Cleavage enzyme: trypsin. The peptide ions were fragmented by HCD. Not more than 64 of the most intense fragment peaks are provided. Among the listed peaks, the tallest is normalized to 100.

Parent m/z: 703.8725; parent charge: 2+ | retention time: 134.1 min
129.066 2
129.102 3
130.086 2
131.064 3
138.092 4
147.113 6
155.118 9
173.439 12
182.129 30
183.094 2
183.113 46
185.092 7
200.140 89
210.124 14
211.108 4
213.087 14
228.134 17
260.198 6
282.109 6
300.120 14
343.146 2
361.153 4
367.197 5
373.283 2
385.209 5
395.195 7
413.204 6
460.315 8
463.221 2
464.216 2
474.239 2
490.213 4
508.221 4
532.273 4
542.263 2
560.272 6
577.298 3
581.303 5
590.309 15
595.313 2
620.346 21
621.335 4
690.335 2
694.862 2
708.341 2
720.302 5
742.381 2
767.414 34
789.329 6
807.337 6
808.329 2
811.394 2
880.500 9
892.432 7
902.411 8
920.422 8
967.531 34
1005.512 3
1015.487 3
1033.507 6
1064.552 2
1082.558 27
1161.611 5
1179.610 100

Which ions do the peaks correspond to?
- 147.113: y1 +K
- 260.198: y2 +L
- 373.283: y3 +L
- 460.315: y4 +S
- 620.346: y5 +C(cam)
- 767.414: y6 +F
- 880.500: y7 +L
- 967.531: y8 +S
- 1082.558: y9 +D
- 1179.610: y10 +P
- 590.309: y10++
- 228.134: b2 +QV
- 129.102: y1-H2O
- 130.086: y1-NH3
- 1064.552: y9-H2O
- 1161.611: y10-H2O
- 581.303: y10-H2O++
- 210.124: b2-H2O
- 211.108: b2-NH3
- 200.140: a2
- 694.862: p-H2O++
- 185.092: internal PD-CO
- 213.087: internal PD
- 282.109: internal PDS-H2O
- 300.120: internal PDS
- 343.146: internal C(cam)SL-H2O
- 361.153: internal C(cam)SL
- 413.204: internal PDSL
- 463.221: internal DSLF
- 474.239: internal C(cam)SLL
- 508.221: internal SLFC(cam)
- 560.272: internal PDSLF
- 720.302: internal PDSLFC(cam)

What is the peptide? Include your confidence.
* QVPDSLFC(cam)SLLK	99%